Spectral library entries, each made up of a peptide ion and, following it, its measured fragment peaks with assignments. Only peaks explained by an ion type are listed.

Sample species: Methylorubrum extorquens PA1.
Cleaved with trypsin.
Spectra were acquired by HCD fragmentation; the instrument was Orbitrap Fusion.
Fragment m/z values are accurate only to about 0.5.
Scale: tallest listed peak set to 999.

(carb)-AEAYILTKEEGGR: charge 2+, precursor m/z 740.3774
115.2 112 b1
136.1 162 Y immonium
175.2 176 y1
226.2 130 b2-H2O
272.1 385 y3-NH3
289.1 143 y3
315.2 999 b3
445.2 185 y8^2
478.2 589 b4
547.3 246 y5
583.3 362 y10^2
591.3 249 b5
675.4 192 y6
683.5 118 y12^2
776.5 669 y7
889.5 748 y8
1002.6 534 y9
1165.6 212 y10
Confidence: probable